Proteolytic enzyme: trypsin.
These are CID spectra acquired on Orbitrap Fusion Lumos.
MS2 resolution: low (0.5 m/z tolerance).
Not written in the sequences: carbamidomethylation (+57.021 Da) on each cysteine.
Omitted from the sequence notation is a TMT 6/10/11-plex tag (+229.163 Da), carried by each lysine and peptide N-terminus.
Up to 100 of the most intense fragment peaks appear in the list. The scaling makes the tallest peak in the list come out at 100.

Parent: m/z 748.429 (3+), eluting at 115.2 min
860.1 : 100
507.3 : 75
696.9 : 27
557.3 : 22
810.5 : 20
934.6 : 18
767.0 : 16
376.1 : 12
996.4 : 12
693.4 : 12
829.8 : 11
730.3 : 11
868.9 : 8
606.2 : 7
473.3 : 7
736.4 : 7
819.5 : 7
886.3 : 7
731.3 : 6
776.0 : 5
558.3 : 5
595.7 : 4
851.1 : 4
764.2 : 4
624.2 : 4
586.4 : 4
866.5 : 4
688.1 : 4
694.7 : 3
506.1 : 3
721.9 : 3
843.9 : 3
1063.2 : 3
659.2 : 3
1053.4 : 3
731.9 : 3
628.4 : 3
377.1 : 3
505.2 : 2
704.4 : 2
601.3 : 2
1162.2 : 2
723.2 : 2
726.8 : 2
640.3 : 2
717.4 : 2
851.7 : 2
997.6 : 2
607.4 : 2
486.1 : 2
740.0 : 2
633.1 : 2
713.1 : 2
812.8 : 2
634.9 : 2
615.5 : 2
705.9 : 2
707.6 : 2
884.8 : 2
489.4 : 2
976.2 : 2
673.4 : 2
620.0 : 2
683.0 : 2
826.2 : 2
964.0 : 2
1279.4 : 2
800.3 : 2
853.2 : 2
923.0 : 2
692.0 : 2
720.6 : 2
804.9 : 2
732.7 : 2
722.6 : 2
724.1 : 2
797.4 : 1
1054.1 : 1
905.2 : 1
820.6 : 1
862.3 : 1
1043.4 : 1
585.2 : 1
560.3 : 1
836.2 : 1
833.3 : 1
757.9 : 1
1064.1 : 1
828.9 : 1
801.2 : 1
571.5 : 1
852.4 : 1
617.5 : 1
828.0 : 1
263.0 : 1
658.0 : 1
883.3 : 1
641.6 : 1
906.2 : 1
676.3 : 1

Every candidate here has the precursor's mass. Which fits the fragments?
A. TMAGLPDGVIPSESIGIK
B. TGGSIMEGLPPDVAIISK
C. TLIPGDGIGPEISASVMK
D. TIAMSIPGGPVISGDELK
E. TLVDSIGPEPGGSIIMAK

Selected: C, TLIPGDGIGPEISASVMK. Matched fragment ions of the b and y series: 7 for A, 7 for B, 16 for C, 2 for D and 5 for E.

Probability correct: 0.99
Assignments:
mz,ion
376.1,y1
507.3,y2
606.2,y3
764.2,y5
595.7,y9²⁺
624.2,y10²⁺
843.9,y15²⁺
557.3,b3
996.4,b8
1053.4,b9
640.3,b11²⁺
696.9,b12²⁺
776.0,b14²⁺
819.5,b15²⁺
868.9,b16²⁺
934.6,b17²⁺
810.5,b15-H2O²⁺
860.1,b16-H2O²⁺
693.4,y4 or b5-H2O
767.0,y13²⁺ or b14-H2O²⁺
377.1,y1 13C
558.3,b3 13C
607.4,y3 13C
997.6,b8 13C